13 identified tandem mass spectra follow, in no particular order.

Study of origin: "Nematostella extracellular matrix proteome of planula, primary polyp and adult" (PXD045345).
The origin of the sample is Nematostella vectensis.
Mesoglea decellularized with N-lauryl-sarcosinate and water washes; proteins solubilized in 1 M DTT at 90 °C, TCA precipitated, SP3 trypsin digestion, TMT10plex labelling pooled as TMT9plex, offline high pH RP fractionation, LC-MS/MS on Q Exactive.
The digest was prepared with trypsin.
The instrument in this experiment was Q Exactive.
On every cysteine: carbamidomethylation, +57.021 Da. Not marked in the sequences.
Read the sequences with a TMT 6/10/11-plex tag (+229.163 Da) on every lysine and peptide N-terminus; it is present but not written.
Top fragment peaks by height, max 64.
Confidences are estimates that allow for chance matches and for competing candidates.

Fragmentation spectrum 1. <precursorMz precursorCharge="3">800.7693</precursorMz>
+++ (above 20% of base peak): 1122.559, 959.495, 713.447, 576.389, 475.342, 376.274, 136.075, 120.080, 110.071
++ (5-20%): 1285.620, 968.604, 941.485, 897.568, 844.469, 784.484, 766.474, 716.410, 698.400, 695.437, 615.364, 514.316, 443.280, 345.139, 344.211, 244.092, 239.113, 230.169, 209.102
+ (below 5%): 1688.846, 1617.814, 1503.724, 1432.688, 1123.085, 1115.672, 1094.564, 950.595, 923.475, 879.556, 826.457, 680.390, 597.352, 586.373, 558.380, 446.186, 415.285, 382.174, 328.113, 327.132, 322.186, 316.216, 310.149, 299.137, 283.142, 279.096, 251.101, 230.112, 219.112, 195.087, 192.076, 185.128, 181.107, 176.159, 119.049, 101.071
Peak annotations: 376.274 y1 +K | 475.342 y2 +V | 576.389 y3 +T | 713.447 y4 +H | 784.484 y5 +A | 897.568 y6 +L | 968.604 y7 +A | 1115.672 y8 +F | 344.211 b1 +N | 443.280 b2 +V | 514.316 b3 +A | 615.364 b4 +T | 716.410 b5 +T | 844.469 b6 +Q | 959.495 b7 +D | 1122.559 b8 +Y | 1285.620 b9 +Y | 1432.688 b10 +F | 1503.724 b11 +A | 558.380 y3-H2O | 695.437 y4-H2O | 766.474 y5-H2O | 879.556 y6-H2O | 950.595 y7-H2O | 597.352 b4-H2O | 698.400 b5-H2O | 826.457 b6-H2O | 941.485 b7-H2O | 316.216 a1 | 415.285 a2 | 1094.564 a8 | 181.107 int. AH-CO | 185.128 int. AL | 209.102 int. AH | 219.112 int. FA | 230.112 int. TQ | 239.113 int. HT | 244.092 int. QD | 251.101 int. DY-CO | 279.096 int. DY | 299.137 int. YY-CO | 310.149 int. AHT | 322.186 int. LAH | 327.132 int. YY | 345.139 int. TQD | 382.174 int. YFA | 446.186 int. TTQD | 101.071 imm. Q | 110.071 imm. H | 120.080 imm. F | 136.075 imm. Y | 230.169 intact tag
Match: NVATTQDYYFALAHTVK
Estimated probability: 99%

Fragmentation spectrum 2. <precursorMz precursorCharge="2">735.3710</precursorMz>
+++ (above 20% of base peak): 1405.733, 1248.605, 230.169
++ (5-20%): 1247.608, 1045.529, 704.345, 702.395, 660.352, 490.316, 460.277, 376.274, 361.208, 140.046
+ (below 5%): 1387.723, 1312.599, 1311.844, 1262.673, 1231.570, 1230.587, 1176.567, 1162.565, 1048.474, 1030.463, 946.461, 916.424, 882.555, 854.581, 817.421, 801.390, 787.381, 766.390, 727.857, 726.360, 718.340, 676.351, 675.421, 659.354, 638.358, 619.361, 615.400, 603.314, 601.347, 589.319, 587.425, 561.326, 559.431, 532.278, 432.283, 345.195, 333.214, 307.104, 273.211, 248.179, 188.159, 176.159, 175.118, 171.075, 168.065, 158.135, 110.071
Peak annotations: 376.274 y1 +K | 490.316 y2 +N | 619.361 y3 +E | 766.390 y4 +M(+15.99) | 361.208 b1 +M | 460.277 b2 +V | 589.319 b3 +E | 704.345 b4 +D | 601.347 y3-H2O | 702.395 y4-CH4SO | 817.421 y5-CH4SO | 946.461 y6-CH4SO | 1045.529 y7-CH4SO | 787.381 b5-CH4SO | 916.424 b6-CH4SO | 1030.463 b7-CH4SO | 333.214 a1 | 432.283 a2 | 561.326 a3 | 676.351 a4 | 726.360 parent-H2O(2+) | 230.169 intact tag
Match: MVEDM(+15.99)ENK
Estimated probability: 99%

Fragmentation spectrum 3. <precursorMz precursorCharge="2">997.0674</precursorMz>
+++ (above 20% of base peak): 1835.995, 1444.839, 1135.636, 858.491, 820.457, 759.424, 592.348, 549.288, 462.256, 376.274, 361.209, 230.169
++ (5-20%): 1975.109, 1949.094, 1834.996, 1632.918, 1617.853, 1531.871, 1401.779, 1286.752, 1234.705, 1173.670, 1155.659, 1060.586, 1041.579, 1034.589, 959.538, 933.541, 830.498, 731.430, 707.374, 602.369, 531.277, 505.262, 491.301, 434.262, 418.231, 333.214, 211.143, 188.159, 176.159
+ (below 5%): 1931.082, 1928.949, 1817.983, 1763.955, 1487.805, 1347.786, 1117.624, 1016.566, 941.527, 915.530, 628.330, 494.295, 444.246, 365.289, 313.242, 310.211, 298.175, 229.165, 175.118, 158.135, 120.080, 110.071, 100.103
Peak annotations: 376.274 y1 +K | 491.301 y2 +D | 592.348 y3 +T | 707.374 y4 +D | 820.457 y5 +L | 933.541 y6 +I | 1034.589 y7 +T | 1135.636 y8 +T | 1234.705 y9 +V | 1347.786 y10 +L | 1444.839 y11 +P | 1531.871 y12 +S | 1632.918 y13 +T | 361.209 b1 +M | 462.256 b2 +T | 549.288 b3 +S | 759.424 b5 +PL | 858.491 b6 +V | 959.538 b7 +T | 1060.586 b8 +T | 1173.670 b9 +I | 1286.752 b10 +L | 1401.779 b11 +D | 1617.853 b13 +TD | 915.530 y6-H2O | 1117.624 y8-H2O | 444.246 b2-H2O | 531.277 b3-H2O | 628.330 b4-H2O | 941.527 b7-H2O | 1155.659 b9-H2O | 333.214 a1 | 434.262 a2 | 731.430 a5 | 830.498 a6 | 211.143 int. PL | 298.175 int. SPL | 310.211 int. PLV | 230.169 intact tag
Match: MTSPLVTTILDTDK
Estimated probability: 99%

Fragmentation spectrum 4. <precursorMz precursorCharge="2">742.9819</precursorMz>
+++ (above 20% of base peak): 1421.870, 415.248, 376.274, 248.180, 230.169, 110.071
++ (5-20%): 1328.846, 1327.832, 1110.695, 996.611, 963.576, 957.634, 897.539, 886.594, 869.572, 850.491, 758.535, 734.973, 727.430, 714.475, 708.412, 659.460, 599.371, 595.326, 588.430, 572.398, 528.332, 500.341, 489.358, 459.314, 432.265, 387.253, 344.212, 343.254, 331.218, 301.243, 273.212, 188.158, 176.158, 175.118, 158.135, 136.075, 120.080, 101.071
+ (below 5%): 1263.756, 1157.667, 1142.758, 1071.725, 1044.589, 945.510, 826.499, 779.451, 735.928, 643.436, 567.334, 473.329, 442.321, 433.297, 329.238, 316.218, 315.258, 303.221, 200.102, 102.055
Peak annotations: 376.274 y1 +K | 489.358 y2 +L | 588.430 y3 +V | 659.460 y4 +A | 758.535 y5 +V | 886.594 y6 +Q | 957.634 y7 +A | 344.212 b1 +N | 415.248 b2 +A | 528.332 b3 +I | 599.371 b4 +A | 727.430 b5 +Q | 826.499 b6 +V | 897.539 b7 +A | 996.611 b8 +V | 869.572 y6-NH3 | 316.218 a1 | 387.253 a2 | 500.341 a3 | 101.071 imm. Q | 230.169 intact tag
Match: NAIAQVAVLK
Estimated probability: 99%

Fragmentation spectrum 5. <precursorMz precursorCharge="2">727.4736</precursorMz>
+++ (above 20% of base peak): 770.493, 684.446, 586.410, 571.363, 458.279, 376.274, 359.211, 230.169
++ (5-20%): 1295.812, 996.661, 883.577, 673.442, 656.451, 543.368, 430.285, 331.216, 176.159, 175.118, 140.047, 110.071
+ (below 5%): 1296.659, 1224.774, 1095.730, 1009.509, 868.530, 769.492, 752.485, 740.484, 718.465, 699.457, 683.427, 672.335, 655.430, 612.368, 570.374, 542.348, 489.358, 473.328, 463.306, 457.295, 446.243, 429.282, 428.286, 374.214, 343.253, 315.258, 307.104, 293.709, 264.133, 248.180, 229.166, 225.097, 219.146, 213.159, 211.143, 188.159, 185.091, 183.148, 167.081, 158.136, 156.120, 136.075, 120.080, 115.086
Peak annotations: 376.274 y1 +K | 489.358 y2 +L | 586.410 y3 +P | 673.442 y4 +S | 770.493 y5 +P | 883.577 y6 +I | 996.661 y7 +L | 1095.730 y8 +V | 359.211 b1 +E | 458.279 b2 +V | 571.363 b3 +L | 684.446 b4 +I | 868.530 b6 +PS | 655.430 y4-H2O | 752.485 y5-H2O | 331.216 a1 | 430.285 a2 | 543.368 a3 | 656.451 a4 | 718.465 parent-H2O(2+) | 167.081 int. PS-H2O | 183.148 int. IP-CO | 185.091 int. PS | 211.143 int. IP | 213.159 int. VL | 230.169 intact tag
Match: EVLIPSPLK
Estimated probability: 99%

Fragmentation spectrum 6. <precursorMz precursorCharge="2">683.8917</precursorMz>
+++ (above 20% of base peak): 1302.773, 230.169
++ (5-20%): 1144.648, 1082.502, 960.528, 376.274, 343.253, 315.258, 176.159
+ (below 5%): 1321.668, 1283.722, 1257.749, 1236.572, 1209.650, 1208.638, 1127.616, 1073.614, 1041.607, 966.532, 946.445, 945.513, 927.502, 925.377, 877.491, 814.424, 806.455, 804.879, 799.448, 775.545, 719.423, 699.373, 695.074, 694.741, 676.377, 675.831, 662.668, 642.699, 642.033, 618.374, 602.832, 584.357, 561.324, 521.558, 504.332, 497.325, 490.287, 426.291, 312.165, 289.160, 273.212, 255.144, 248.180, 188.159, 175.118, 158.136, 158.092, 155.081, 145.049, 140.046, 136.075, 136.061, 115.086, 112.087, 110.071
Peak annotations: 376.274 y1 +K | 504.332 y2 +Q | 618.374 y3 +N | 719.423 y4 +T | 806.455 y5 +S | 877.491 y6 +A | 343.253 b1 +I | 490.287 b2 +M(+15.99) | 561.324 b3 +A | 960.528 y7-CH4SO | 426.291 b2-CH4SO | 497.325 b3-CH4SO | 584.357 b4-CH4SO | 799.448 b6-CH4SO | 927.502 b7-CH4SO | 315.258 a1 | 230.169 intact tag
Match: IM(+15.99)ASTNQK
Estimated probability: 99%

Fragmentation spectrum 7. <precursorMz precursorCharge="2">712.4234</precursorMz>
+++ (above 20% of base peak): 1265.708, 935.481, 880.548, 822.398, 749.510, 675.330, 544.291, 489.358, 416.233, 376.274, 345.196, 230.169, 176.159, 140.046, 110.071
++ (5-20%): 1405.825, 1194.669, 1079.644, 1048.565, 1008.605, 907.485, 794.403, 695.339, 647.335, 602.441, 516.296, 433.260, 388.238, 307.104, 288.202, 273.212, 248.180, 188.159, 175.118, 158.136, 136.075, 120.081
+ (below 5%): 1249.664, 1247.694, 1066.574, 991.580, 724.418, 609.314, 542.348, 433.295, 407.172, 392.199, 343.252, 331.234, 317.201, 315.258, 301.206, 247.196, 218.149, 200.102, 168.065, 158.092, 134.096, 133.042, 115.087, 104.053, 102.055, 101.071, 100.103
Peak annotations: 376.274 y1 +K | 489.358 y2 +L | 602.441 y3 +I | 749.510 y4 +F | 880.548 y5 +M | 1008.605 y6 +Q | 1079.644 y7 +A | 345.196 b1 +D | 416.233 b2 +A | 544.291 b3 +Q | 675.330 b4 +M | 822.398 b5 +F | 935.481 b6 +I | 1048.565 b7 +L | 991.580 y6-NH3 | 317.201 a1 | 388.238 a2 | 516.296 a3 | 647.335 a4 | 794.403 a5 | 907.485 a6 | 200.102 int. AQ | 392.199 int. MFI | 407.172 int. QMF | 101.071 imm. Q | 104.053 imm. M | 120.081 imm. F | 230.169 intact tag
Match: DAQMFILK
Estimated probability: 99%

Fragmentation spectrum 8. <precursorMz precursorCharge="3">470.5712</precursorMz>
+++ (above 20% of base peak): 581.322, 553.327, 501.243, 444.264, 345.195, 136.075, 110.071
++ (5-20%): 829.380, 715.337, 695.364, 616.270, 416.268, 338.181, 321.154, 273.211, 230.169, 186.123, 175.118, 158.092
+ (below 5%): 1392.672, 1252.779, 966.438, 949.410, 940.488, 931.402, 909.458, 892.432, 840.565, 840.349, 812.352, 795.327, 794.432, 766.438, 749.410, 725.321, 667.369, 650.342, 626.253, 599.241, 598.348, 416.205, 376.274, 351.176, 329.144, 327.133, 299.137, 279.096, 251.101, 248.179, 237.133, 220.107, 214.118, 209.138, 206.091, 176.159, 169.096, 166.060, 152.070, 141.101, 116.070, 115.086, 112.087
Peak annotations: 175.118 y1 +R | 338.181 y2 +Y | 501.243 y3 +Y | 616.270 y4 +D | 715.337 y5 +V | 829.380 y6 +N | 966.438 y7 +H | 345.195 b1 +D | 444.264 b2 +V | 581.322 b3 +H | 695.364 b4 +N | 794.432 b5 +V | 909.458 b6 +D | 158.092 y1-NH3 | 321.154 y2-NH3 | 599.241 y4-NH3 | 812.352 y6-NH3 | 949.410 y7-NH3 | 892.432 b6-NH3 | 416.268 a2 | 553.327 a3 | 667.369 a4 | 766.438 a5 | 186.123 int. NV-CO | 209.138 int. VH-CO | 214.118 int. NV | 237.133 int. VH | 251.101 int. DY-CO | 279.096 int. DY | 299.137 int. YY-CO | 327.133 int. YY | 329.144 int. NVD | 351.176 int. VHN | 110.071 imm. H | 112.087 imm. R-NH3 | 136.075 imm. Y | 230.169 intact tag
Match: DVHNVDYYR
Estimated probability: 99%

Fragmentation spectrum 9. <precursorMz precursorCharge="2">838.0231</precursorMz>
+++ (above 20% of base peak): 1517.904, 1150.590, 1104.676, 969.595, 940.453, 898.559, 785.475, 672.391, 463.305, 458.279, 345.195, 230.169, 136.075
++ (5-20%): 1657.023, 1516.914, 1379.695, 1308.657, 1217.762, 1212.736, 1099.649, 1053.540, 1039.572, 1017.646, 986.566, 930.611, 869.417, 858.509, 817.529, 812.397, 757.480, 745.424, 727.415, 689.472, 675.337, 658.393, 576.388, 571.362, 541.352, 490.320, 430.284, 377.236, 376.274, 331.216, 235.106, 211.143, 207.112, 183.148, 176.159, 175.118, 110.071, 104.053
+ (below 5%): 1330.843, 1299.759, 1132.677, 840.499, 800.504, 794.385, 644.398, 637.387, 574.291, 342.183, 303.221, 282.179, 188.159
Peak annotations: 376.274 y1 +K | 463.305 y2 +S | 576.388 y3 +L | 689.472 y4 +L | 817.529 y5 +Q | 930.611 y6 +L | 1017.646 y7 +S | 1104.676 y8 +S | 1217.762 y9 +I | 1330.843 y10 +I | 345.195 b1 +D | 458.279 b2 +I | 571.362 b3 +I | 658.393 b4 +S | 745.424 b5 +S | 858.509 b6 +L | 986.566 b7 +Q | 1099.649 b8 +L | 1212.736 b9 +L | 1299.759 b10 +S | 800.504 y5-NH3 | 727.415 b5-H2O | 840.499 b6-H2O | 430.284 a2 | 230.169 intact tag
Match: DIISSLQLLSK
Estimated probability: 99%

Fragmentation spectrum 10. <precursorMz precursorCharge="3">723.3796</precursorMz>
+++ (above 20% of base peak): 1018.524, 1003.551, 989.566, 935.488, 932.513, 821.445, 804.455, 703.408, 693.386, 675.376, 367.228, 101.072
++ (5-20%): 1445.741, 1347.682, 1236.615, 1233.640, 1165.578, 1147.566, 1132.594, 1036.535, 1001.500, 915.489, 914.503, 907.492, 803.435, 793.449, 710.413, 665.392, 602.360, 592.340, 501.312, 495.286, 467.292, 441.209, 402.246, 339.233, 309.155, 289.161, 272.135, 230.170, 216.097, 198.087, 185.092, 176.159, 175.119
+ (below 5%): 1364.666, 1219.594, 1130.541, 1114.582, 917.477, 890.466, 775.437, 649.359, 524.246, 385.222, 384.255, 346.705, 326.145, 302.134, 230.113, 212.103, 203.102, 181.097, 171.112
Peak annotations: 175.119 y1 +R | 289.161 y2 +N | 402.246 y3 +L | 501.312 y4 +V | 602.360 y5 +T | 703.408 y6 +T | 804.455 y7 +T | 932.513 y8 +Q | 1003.551 y9 +A | 1132.594 y10 +E | 1233.640 y11 +T | 1347.682 y12 +N | 367.228 b1 +H | 495.286 b2 +Q | 592.340 b3 +P | 693.386 b4 +T | 821.445 b5 +Q | 935.488 b6 +N | 1036.535 b7 +T | 1165.578 b8 +E | 1236.615 b9 +A | 1364.666 b10 +Q | 272.135 y2-NH3 | 385.222 y3-NH3 | 914.503 y8-H2O | 915.489 y8-NH3 | 1114.582 y10-H2O | 675.376 b4-H2O | 803.435 b5-H2O | 917.477 b6-H2O | 1018.524 b7-H2O | 1147.566 b8-H2O | 1219.594 b9-NH3 | 339.233 a1 | 467.292 a2 | 665.392 a4 | 793.449 a5 | 907.492 a6 | 185.092 int. TT-H2O | 198.087 int. NT-H2O | 203.102 int. TT | 212.103 int. TQ-H2O | 216.097 int. NT | 230.113 int. TQ | 302.134 int. TEA | 441.209 int. PTQN | 101.072 imm. Q | 230.170 intact tag
Match: HQPTQNTEAQTTTVLNR
Estimated probability: 99%

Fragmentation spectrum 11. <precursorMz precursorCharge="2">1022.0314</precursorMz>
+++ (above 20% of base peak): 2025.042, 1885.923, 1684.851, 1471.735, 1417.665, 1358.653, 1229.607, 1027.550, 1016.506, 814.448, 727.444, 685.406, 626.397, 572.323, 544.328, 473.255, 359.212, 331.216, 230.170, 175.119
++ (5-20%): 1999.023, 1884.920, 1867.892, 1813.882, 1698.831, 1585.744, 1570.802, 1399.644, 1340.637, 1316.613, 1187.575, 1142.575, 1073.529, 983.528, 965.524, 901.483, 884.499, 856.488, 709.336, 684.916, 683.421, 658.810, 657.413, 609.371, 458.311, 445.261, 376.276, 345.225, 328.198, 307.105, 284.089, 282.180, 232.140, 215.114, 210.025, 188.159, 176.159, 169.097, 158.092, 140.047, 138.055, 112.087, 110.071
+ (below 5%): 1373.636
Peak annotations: 175.119 y1 +R | 232.140 y2 +G | 345.225 y3 +L | 458.311 y4 +I | 626.397 y6 +PA | 727.444 y7 +T | 856.488 y8 +E | 1027.550 y10 +GN | 1142.575 y11 +D | 1229.607 y12 +S | 1358.653 y13 +E | 1471.735 y14 +I | 1570.802 y15 +V | 1684.851 y16 +N | 359.212 b1 +E | 473.255 b2 +N | 572.323 b3 +V | 685.406 b4 +I | 814.448 b5 +E | 901.483 b6 +S | 1016.506 b7 +D | 1073.529 b8 +G | 1187.575 b9 +N | 1316.613 b10 +E | 1417.665 b11 +T | 1585.744 b13 +PA | 1698.831 b14 +I | 158.092 y1-NH3 | 215.114 y2-NH3 | 328.198 y3-NH3 | 609.371 y6-NH3 | 1340.637 y13-H2O | 1399.644 b11-H2O | 331.216 a1 | 445.261 a2 | 544.328 a3 | 657.413 a4 | 169.097 int. PA | 282.180 int. PAI | 112.087 imm. R-NH3 | 230.170 intact tag
Match: ENVIESDGNETPAILGR
Estimated probability: 99%

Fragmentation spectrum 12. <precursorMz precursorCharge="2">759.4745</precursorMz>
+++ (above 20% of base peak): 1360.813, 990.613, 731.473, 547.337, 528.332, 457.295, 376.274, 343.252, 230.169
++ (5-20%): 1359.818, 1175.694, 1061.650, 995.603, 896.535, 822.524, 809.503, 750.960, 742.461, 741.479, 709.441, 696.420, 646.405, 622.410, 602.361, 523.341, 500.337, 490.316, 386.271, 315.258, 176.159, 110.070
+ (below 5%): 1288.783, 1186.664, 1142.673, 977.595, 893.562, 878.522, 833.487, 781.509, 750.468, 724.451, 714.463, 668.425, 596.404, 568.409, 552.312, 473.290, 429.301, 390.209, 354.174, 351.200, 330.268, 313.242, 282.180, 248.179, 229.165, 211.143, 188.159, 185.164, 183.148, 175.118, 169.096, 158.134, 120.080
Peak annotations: 376.274 y1 +K | 523.341 y2 +F | 622.410 y3 +V | 709.441 y4 +S | 822.524 y5 +I | 893.562 y6 +A | 990.613 y7 +P | 1061.650 y8 +A | 1175.694 y9 +N | 343.252 b1 +I | 457.295 b2 +N | 528.332 b3 +A | 696.420 b5 +PA | 809.503 b6 +I | 896.535 b7 +S | 995.603 b8 +V | 1142.673 b9 +F | 878.522 b7-H2O | 977.595 b8-H2O | 315.258 a1 | 429.301 a2 | 500.337 a3 | 668.425 a5 | 781.509 a6 | 750.468 parent-H2O(2+) | 750.960 parent-NH3(2+) | 169.096 int. AP | 282.180 int. PAI | 354.174 int. NAPA | 120.080 imm. F | 230.169 intact tag
Match: INAPAISVFK
Estimated probability: 99%

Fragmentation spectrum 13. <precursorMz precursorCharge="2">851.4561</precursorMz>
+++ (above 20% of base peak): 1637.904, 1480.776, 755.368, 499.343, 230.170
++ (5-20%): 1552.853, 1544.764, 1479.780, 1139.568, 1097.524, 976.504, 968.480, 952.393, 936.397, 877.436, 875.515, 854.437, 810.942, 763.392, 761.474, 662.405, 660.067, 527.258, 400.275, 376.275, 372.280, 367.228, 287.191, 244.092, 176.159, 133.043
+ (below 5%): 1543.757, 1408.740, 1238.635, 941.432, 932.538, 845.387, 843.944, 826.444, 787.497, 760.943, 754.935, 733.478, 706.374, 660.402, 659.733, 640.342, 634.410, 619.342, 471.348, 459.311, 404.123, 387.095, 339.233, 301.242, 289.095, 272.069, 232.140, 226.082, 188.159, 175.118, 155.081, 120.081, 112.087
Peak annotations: 376.275 y1 +K | 941.432 y6 | 287.191 b1 +G | 400.275 b2 +L | 499.343 b3 +V | 662.405 b4 +Y | 761.474 b5 +V | 875.515 b6 +N | 932.538 b7 +G | 459.311 y2-CH4SO | 619.342 y3-CH4SO | 706.374 y4-CH4SO | 763.392 y5-CH4SO | 877.436 y6-CH4SO | 976.504 y7-CH4SO | 1139.568 y8-CH4SO | 1238.635 y9-CH4SO | 372.280 a2 | 471.348 a3 | 634.410 a4 | 733.478 a5 | 133.043 imm. C(cam) | 230.170 intact tag
Match: GLVYVNGSCM(+15.99)K
Estimated probability: 99%